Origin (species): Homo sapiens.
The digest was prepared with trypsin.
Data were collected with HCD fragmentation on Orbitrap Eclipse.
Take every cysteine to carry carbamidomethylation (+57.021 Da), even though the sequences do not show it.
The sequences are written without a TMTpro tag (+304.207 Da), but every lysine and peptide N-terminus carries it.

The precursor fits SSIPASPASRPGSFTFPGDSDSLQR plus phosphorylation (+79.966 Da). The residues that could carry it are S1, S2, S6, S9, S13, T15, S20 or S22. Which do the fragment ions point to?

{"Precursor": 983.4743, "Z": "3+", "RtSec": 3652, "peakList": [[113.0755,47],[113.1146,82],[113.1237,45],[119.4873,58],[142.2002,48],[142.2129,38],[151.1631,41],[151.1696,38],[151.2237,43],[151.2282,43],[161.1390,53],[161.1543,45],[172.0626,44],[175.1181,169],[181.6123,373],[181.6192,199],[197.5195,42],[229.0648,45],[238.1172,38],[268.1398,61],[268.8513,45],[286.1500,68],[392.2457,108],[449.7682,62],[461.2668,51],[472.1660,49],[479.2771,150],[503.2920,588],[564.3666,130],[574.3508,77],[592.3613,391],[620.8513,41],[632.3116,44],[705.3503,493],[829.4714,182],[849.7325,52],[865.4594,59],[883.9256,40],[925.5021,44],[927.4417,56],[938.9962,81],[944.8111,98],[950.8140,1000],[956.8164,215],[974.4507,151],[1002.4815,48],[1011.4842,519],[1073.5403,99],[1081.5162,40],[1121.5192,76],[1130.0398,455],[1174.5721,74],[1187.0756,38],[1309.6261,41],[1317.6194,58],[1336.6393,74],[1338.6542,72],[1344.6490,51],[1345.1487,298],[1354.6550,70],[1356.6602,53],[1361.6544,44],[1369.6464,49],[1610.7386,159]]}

The observation of b6 at 927.4417 and y19(2+) at 1011.4842 is consistent with S6 and inconsistent with S9. The observation of b2 at 479.2771 and b3 at 592.3613 is consistent with S6 and inconsistent with S2. A fit to b1 at 392.2457, b2 at 479.2771 and b3 at 592.3613 is obtained with S6 and not with S1. Result: site S6, SSIPAS[+79.9663]PASRPGSFTFPGDSDSLQR.

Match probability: 0.99
Explained peaks: 175.1181: y1, 286.1500: y2-NH3, 392.2457: b1, 461.2668: b2-H2O, 472.1660: int PGDSD, 479.2771: b2, 503.2920: y4, 564.3666: a3, 574.3508: b3-H2O, 592.3613: b3, 620.8513: b10-H3PO4(2+), 705.3503: y6, 829.4714: b6-H3PO4, 865.4594: b15-H3PO4(2+), 883.9256: y16(2+), 927.4417: b6, 938.9962: b16-H3PO4(2+), 950.8140: prec-H3PO4(3+), 974.4507: y9, 1002.4815: y19-H2O(2+), 1011.4842: y19(2+), 1073.5403: b19-H3PO4(2+), 1081.5162: y21-H3PO4(2+), 1121.5192: y10, 1130.0398: y22-H3PO4(2+), 1174.5721: b21-H3PO4(2+), 1369.6464: y12, 1610.7386: y15